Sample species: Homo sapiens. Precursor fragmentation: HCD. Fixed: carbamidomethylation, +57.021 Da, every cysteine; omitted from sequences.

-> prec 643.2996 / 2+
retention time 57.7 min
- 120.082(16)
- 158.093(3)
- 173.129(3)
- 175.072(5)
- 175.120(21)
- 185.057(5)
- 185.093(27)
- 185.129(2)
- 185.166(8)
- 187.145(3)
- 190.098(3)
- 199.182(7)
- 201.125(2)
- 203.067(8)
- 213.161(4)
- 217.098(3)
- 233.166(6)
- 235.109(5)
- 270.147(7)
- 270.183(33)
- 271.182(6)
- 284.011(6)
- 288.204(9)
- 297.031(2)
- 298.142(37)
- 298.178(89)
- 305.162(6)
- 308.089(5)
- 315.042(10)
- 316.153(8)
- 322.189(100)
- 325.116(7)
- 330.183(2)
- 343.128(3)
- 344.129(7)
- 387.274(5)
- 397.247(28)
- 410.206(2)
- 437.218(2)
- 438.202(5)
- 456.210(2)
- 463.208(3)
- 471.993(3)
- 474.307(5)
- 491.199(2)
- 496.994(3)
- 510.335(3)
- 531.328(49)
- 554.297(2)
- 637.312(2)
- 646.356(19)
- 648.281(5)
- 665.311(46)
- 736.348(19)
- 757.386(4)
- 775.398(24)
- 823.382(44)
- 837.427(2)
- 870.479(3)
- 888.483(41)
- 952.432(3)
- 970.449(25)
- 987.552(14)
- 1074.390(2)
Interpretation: DSLFSAPMDFR
Est. probability: 99%
Other possibilities: none
Modifications: none
Formula: C57H84N14O18S
Calculated monoisotopic mass: 1284.5809 Da
Matched intensity: 45%
Protein match: Dickkopf-like protein 1 (DKKL1, Q9UK85)
Protein positions: 69-79
Taxon: Homo sapiens
Neutral mass: 1284.585 Da
Order taken from the database: D1-S2, P7-M8
Matched peaks: 120.082 imm(F), 158.093 y1-NH3, 173.129 internal-SL-CO, 175.072 a2, 175.120 y1, 185.057 b2-H2O, 201.125 internal-SL, 203.067 b2, 217.098 internal-FS-H2O, 235.109 internal-FS, 298.142 b3-H2O, 305.162 y2-NH3, 316.153 b3, 322.189 y2, 344.129 internal-PMD, 437.218 y3, 491.199 internal-PMDF, 648.281 y5-NH3, 665.311 y5, 736.348 y6, 823.382 y7, 952.432 y8-H2O, 970.449 y8